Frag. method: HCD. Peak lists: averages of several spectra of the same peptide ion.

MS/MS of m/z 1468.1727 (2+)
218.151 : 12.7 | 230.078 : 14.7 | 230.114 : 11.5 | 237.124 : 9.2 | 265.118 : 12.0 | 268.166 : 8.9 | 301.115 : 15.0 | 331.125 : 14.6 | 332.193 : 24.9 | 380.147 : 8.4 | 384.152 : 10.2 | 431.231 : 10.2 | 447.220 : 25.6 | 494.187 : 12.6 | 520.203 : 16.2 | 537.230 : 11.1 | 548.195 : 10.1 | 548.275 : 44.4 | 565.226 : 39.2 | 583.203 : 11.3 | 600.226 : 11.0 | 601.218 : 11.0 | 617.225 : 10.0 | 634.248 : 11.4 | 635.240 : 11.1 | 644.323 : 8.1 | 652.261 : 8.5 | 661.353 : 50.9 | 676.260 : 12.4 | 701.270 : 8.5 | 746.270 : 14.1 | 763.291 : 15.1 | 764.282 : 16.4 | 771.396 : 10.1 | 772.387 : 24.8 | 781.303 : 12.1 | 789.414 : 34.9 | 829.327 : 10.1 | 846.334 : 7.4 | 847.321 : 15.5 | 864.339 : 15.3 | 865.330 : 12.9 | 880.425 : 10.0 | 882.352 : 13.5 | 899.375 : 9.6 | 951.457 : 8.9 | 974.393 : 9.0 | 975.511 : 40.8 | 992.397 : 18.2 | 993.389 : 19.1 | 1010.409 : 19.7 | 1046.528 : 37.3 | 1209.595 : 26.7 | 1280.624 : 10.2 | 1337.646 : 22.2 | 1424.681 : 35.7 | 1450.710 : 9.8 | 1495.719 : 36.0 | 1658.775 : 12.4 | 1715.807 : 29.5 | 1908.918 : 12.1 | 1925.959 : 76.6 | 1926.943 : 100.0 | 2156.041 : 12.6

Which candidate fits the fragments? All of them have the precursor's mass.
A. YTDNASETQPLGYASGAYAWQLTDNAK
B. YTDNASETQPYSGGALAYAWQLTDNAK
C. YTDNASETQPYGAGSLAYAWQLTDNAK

A = YTDNASETQPLGYASGAYAWQLTDNAK.

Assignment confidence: near certain, 99%
Peak annotations: 218.151 -> y(2) | 230.078 -> internal DN | 230.114 -> internal TQ | 237.124 -> a(2) | 265.118 -> b(2) | 268.166 -> internal PLG | 301.115 -> internal DNA | 331.125 -> internal TDN | 332.193 -> y(3) | 380.147 -> b(3) | 431.231 -> internal PLGY | 447.220 -> y(4) | 494.187 -> b(4) | 537.230 -> a(5) | 548.195 -> b(5)-NH3 | 548.275 -> y(5) | 565.226 -> b(5) | 634.248 -> b(6)-H2O | 635.240 -> b(6)-NH3 | 644.323 -> y(6)-NH3 | 652.261 -> b(6) | 661.353 -> y(6) | 763.291 -> b(7)-H2O | 764.282 -> b(7)-NH3 | 771.396 -> y(7)-H2O | 772.387 -> y(7)-NH3 | 781.303 -> b(7) | 789.414 -> y(7) | 864.339 -> b(8)-H2O | 865.330 -> b(8)-NH3 | 882.352 -> b(8) | 992.397 -> b(9)-H2O | 993.389 -> b(9)-NH3 | 1010.409 -> b(9) | 1046.528 -> y(9) | 1209.595 -> y(10) | 1280.624 -> y(11) | 1337.646 -> y(12) | 1424.681 -> y(13) | 1495.719 -> y(14) | 1658.775 -> y(15) | 1715.807 -> y(16) | 1908.918 -> y(18)-NH3 | 1925.959 -> y(18) | 1926.943 -> y(18) M+1